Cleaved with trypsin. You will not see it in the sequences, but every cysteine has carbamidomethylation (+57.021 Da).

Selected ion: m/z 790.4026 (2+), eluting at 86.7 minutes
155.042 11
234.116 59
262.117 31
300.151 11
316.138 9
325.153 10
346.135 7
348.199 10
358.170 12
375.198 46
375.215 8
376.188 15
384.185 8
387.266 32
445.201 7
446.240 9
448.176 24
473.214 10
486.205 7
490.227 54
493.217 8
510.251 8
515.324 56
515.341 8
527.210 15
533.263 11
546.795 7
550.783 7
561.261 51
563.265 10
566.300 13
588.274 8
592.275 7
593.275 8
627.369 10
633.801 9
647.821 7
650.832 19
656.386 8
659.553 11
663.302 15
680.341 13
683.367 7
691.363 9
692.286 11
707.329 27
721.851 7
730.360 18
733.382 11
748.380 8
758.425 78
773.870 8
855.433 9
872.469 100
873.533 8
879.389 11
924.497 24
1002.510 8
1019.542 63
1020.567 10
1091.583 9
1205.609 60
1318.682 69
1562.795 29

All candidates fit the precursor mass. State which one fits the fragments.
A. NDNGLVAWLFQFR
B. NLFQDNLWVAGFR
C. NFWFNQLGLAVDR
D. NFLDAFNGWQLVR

NFLDAFNGWQLVR, candidate D. Per candidate, the matched b and y ions number 1 for A, 3 for B, 3 for C and 13 for D.

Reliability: 0.99
Ions assigned:
387.266  y3 +LVR
515.324  y4 +Q
758.425  y6 +GW
872.469  y7 +N
1019.542  y8 +F
1205.609  y10 +DA
1318.682  y11 +L
733.382  y12(2+) +F
262.117  b2 +NF
375.198  b3 +L
490.227  b4 +D
561.261  b5 +A
879.389  b8 +FNG
855.433  y7-17
1002.510  y8-17
650.832  y11-18(2+)
358.170  b3-17
300.151  int. LDA
486.205  int. NGWQ